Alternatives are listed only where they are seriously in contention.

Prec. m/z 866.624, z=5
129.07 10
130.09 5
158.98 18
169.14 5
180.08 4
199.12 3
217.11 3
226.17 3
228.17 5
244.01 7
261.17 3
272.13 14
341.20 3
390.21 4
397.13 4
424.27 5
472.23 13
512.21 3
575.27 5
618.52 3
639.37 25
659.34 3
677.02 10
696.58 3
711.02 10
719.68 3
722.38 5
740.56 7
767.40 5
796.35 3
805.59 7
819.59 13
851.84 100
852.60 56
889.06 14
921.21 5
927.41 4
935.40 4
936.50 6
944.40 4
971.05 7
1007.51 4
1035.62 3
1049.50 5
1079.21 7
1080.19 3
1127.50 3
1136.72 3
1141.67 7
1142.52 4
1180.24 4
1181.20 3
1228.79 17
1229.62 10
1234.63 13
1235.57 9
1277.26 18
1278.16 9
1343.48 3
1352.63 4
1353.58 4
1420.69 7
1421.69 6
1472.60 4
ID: KVPVPEGLDLDAWINEPPSDSESEDEKPKAIFHEEEPR
Chance of being right: 0.99
PTMs: none; Formula: C191H290N48O67; Theoretical neutral mass: 4328.0761 Da; Backbone bonds with an ion: 20 of 37; From protein: AP-3 complex subunit delta-1 (Ap3d1, O54774); Position in protein: 614-651; Protein's organism: Mus musculus; Measured neutral mass: 4328.084 Da
Fragment ions: y22^3+ 851.84, immonium W 158.98, y22^2+ 1277.26, y21^2+ 1228.79, y2 272.13, b16^2+ 889.06, y21^3+ 819.59, y7^2+ 472.23, b12 1234.63, b13^2+ 711.02, y11^2+ 677.02, b12 isotope 1235.57, b13 1420.69, y16^2+ 971.05, y13^2+ 805.59, b13 isotope 1421.69, b4 424.27, b2 228.17, b14^2+ 767.40, b9 935.40, y20^2+ 1180.24, y11 1352.63, y11 isotope 1353.58, y17^2+ 1035.62, y5 659.34, y9 1127.50, b5^2+ 261.17, y4-18 512.21, y6 796.35, y19^2+ 1136.72

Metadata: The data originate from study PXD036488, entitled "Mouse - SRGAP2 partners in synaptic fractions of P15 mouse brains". Sample: Mus musculus. The study identifies proteins that form complexes with SRGAP2 in developing synapses. Sample details: strain: Swiss; material: brain synaptic membrane fraction; time: postnatal day 15; extract: co-immunoprecipitation, on-bead tryptic digest. Proteolysis: trypsin. MS2 spectra: HCD, acquired on Orbitrap Fusion. Fragment masses are of low resolution, good to about 0.5 m/z.